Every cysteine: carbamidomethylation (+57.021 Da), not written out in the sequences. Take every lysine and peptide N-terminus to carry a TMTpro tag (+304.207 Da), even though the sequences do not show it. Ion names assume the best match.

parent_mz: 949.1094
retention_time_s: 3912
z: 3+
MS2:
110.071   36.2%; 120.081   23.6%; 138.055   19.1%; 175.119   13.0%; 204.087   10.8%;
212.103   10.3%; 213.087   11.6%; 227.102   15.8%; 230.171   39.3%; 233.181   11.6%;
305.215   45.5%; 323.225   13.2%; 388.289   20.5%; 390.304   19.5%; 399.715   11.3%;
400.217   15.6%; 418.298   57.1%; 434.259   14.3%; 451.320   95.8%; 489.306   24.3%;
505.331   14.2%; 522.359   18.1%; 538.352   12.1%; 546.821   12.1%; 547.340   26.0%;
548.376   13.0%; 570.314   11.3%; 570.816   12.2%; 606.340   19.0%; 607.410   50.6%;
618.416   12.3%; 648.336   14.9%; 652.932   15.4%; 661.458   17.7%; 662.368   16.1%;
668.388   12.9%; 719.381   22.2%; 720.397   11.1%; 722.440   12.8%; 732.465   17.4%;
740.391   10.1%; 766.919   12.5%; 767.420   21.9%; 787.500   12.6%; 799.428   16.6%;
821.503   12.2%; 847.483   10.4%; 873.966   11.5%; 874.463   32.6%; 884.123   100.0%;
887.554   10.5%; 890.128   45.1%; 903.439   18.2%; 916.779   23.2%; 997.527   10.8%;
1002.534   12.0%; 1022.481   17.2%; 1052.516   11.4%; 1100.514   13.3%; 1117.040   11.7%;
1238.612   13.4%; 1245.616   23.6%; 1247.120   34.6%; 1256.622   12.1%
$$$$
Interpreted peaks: 451.320 = y1; 607.410 = y3; 722.440 = y4; 821.503 = y5; 489.306 = y6^2; 546.821 = y7^2; 418.298 = b1; 547.340 = b2; 766.919 = y11-98^2; 873.966 = y13-98^2; 903.439 = b6-98; 390.304 = a1; 305.215 = cleaved tag; 767.420 = y11-98^2 13C
Ranking: {"LEGDS(+79.97)DVDS(+79.97)ELEDRVDGVK": 0.99}
Modified residues: phosphorylation on S5 and phosphorylation on S9; Chemical formula: C100[13C]14H189N25[15N]4O50P2; Error: +3.5 ppm; Explained intensity: 31%; Cleavages seen: 8 of 18; Protein match: Unconventional myosin-XVIIIa (MYO18A, Q92614); Taxon: Homo sapiens

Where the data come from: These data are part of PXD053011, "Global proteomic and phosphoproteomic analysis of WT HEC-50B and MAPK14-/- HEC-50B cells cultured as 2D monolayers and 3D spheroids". The sample material stems from Homo sapiens. Recorded for this sample: strain: HEC-50B; material: cells; time: 12 days culture; extract: phosphopeptides (Fe-NTA enrichment); mixed conditions: wild type and MAPK14 knockout, 2D monolayer and 3D spheroid; fraction: 3. Proteins were proteolysed with trypsin. The peptide ions were fragmented by HCD; the mass spectrometer was Orbitrap Exploris 480.